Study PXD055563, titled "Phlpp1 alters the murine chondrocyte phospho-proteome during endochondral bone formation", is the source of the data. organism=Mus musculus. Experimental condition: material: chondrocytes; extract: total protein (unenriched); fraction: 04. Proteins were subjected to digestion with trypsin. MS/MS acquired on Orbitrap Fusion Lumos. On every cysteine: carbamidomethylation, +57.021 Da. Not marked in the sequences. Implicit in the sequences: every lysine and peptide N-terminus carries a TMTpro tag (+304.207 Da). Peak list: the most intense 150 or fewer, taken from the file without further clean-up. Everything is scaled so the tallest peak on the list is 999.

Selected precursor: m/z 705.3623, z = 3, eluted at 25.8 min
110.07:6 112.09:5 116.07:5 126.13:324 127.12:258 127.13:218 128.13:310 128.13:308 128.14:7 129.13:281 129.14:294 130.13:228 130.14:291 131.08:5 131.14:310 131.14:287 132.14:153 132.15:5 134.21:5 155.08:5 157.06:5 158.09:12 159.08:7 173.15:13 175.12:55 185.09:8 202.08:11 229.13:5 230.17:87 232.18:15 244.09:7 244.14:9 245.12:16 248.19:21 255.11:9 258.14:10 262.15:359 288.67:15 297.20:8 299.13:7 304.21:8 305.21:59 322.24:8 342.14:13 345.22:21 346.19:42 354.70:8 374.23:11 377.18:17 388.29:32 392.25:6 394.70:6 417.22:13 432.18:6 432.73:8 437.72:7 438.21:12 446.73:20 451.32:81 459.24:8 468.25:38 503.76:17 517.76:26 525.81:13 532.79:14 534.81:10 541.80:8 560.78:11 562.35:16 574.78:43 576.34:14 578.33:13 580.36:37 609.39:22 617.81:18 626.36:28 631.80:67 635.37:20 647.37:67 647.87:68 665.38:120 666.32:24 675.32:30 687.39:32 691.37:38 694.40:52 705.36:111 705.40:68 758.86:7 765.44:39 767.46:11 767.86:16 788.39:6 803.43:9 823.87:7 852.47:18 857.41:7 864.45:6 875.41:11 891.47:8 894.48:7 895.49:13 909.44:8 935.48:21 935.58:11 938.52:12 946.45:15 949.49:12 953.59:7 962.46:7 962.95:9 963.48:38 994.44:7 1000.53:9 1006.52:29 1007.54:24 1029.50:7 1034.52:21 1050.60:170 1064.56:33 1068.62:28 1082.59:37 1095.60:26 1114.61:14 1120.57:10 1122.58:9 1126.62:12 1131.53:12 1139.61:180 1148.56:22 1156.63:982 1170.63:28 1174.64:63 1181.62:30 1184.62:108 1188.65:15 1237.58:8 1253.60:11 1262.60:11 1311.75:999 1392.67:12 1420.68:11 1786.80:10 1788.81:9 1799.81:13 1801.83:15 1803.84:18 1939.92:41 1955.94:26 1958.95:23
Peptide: RDDNSAANNSANEK
Match confidence: 0.90
Precursor error: +0.3 ppm
Share of listed intensity explained: 49%
Bonds covered: 11 of 13
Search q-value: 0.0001
Order taken from the database: R1-D2, N4-S5
Fragment assignments: 112.09 = imm. R-NH3 | 126.13 = tag reporter | 127.12 = tag reporter | 127.13 = tag reporter | 128.13 = tag reporter | 128.13 = tag reporter | 128.14 = tag reporter | 129.13 = tag reporter | 129.14 = tag reporter | 130.13 = tag reporter | 130.14 = tag reporter | 131.14 = tag reporter | 131.14 = tag reporter | 132.14 = tag reporter | 132.15 = tag reporter | 288.67 = b2++ | 305.21 = whole tag | 346.19 = b3++ | 394.70 = b4-NH3++ | 437.72 = b5-H2O++ | 438.21 = b5-NH3++ | 446.73 = b5++ | 451.32 = y1 | 517.76 = b7++ | 562.35 = y2-H2O | 574.78 = b8++ | 576.34 = b2 | 580.36 = y2 | 631.80 = b9++ | 666.32 = b10-H2O++ | 675.32 = b10++ | 691.37 = b3 | 694.40 = y3 | 705.36 = precursor+++ | 758.86 = b12-H2O++ | 765.44 = y4 | 767.86 = b12++ | 788.39 = b4-NH3 | 823.87 = b13-NH3++ | 852.47 = y5 | 875.41 = b5-NH3 | 935.48 = a6 | 946.45 = b6-NH3 | 949.49 = y6-NH3 | 963.48 = b6 | 1006.52 = a7 | 1034.52 = b7 | 1120.57 = a8 | 1131.53 = b8-NH3 | 1148.56 = b8 | 1262.60 = b9 | 1420.68 = b11